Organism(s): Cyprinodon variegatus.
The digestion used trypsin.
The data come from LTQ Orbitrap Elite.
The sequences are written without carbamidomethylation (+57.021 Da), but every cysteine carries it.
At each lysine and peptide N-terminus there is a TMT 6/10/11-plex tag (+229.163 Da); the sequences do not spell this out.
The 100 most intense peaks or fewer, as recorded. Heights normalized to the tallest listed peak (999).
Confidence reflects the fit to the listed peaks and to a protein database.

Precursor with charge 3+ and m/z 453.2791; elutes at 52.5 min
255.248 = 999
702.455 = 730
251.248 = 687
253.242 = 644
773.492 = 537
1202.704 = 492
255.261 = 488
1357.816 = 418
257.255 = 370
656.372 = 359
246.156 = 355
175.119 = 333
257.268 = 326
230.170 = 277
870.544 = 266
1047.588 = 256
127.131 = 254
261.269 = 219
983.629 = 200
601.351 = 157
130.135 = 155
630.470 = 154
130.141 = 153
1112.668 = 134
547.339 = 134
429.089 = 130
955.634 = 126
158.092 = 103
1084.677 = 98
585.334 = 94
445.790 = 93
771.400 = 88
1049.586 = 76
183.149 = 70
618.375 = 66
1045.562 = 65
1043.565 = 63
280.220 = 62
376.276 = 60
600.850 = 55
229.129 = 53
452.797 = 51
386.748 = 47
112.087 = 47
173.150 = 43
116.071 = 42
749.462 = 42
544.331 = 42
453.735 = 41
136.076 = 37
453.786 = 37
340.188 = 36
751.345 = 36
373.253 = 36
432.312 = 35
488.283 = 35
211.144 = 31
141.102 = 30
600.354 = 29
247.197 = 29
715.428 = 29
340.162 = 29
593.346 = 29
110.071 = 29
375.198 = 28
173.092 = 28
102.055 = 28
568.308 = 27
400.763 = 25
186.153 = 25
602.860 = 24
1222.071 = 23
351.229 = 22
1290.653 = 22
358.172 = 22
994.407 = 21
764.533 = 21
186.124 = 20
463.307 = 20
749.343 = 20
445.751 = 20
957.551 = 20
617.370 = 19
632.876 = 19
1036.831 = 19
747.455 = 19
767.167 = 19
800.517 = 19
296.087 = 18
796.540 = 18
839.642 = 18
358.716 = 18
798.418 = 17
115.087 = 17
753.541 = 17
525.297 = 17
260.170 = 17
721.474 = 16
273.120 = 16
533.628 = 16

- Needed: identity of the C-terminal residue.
  That is arginine (R).

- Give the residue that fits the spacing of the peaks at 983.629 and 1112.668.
  The distance between the peaks is 129.039, which fits the residue mass of glutamate (E), 129.043.

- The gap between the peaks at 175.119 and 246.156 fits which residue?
  Difference 71.037, in line with alanine (A) (residue mass 71.037).

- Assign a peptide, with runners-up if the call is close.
  1. KDAPIEAR (prob. 99%)

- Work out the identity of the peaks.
  E immonium 102.055 | R-NH3 immonium 112.087 | reporter 127.131 | reporter 130.135 | reporter 130.141 | y1-NH3+ 158.092 | y1+ 175.119 | y2-NH3+ 229.129 | tag ion 230.170 | y2+ 246.156 | internal-PIE 340.188 | y3-NH3+ 358.172 | y3+ 375.198 | y4+ 488.283 | y5-NH3+ 568.308 | y5+ 585.334 | y6+ 656.372 | b2+ 702.455 | y7+ 771.400 | b3+ 773.492 | b4+ 870.544 | a5+ 955.634 | b5+ 983.629 | a6+ 1084.677 | b6+ 1112.668 | prec+ 1357.816

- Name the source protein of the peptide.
  Zgc:136439 (A0A3Q2E7J9), residues 215 to 222.

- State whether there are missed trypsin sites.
  1: after K1.

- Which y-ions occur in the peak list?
  y1, y2, y3, y4, y5, y6 and y7.

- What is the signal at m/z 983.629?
  Assignment for m/z 983.629: b5+, i.e. the first 5 residues (KDAPI), charge 1+.